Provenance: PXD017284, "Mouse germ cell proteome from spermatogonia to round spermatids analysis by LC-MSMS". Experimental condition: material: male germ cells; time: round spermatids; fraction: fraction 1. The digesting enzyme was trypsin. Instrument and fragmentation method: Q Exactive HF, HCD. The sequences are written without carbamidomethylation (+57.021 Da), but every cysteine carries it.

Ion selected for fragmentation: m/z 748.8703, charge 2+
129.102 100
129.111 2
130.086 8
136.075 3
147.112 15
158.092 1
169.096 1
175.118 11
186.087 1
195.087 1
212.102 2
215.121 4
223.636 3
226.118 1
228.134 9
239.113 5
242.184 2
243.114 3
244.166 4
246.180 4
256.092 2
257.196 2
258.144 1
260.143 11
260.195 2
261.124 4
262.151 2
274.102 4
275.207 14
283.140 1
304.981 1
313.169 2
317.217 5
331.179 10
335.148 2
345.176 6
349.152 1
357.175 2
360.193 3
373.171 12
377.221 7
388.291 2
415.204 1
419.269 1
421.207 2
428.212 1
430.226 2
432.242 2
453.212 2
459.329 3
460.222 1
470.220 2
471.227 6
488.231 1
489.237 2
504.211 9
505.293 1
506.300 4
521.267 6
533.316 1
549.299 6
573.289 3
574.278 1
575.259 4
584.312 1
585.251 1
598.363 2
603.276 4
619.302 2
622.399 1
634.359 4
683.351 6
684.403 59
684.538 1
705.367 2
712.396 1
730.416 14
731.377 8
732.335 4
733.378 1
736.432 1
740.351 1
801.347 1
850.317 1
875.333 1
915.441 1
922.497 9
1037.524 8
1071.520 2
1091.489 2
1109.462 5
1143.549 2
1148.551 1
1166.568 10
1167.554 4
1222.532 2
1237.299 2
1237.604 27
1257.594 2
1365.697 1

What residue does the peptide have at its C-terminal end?
That is lysine (K).

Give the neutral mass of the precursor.
1495.726 Da, calculated as (m/z − 1.00728) × 2.

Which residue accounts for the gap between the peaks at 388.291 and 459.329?
Spacing 71.038 -> alanine (A), residue mass 71.037.

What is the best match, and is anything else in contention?
MKAEDGENYAIKK
Confidence: 99%
Alternative assignments: -

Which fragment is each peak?
ion	m/z
y1	147.112
y2	275.207
y3	388.291
y4	459.329
y6	736.432
y8	922.497
y9	1037.524
y10	1166.568
y11	1237.604
y11 2+	619.302
y12	1365.697
y12 2+	683.351
b2	260.143
b3	331.179
b4	460.222
b10	1109.462
b11	1222.532
y1-H2O	129.102
y1-NH3	130.086
y2-H2O	257.196
y10-H2O	1148.551
b2-NH3	243.114
b3-H2O	313.169
p-NH3 2+	740.351
internal NYA	349.152
imm(Y)	136.075